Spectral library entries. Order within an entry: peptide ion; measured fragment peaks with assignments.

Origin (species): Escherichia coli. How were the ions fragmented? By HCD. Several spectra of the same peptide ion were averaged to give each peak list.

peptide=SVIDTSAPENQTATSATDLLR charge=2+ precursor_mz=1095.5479
159.113 10 a2
168.523 3
168.635 3
175.120 10 y1
187.108 20 b2
210.025 5
227.103 4 int PE
286.104 4
288.204 4 y2
300.192 6 b3
303.414 11
303.459 7
309.156 5
312.156 5
319.107 3
327.167 11
341.146 4 int PEN
357.140 6
385.173 4 int SAPE
399.188 3
401.287 12 y3
410.204 4
415.219 8 b4
419.225 4
440.250 8
469.205 5 int PENQ
470.223 4
472.204 4
498.255 7 b5-H2O
525.229 7
543.239 9
549.266 5
555.276 4
567.277 9
585.289 9 b6-H2O
603.297 4 b6
617.362 8 y5
638.315 13
656.325 21 b7-H2O
674.334 7 b7
688.399 8 y6
749.357 7
749.872 4 y14-H2O^2
750.370 9 y14-NH3^2
758.883 28 y14^2
775.432 15 y7
794.399 8 y15^2
876.478 16 y8
878.443 3
947.515 15 y9
1048.566 21 y10
1059.517 6
1077.526 6
1078.513 4
1086.992 5
1176.618 9 y11
1290.651 9 y12
1419.691 4 y13
1422.655 5
1498.733 3 y14-H2O
1499.734 7 y14-NH3
1516.763 100 y14
1587.788 10 y15
1674.810 6
Probability: 99%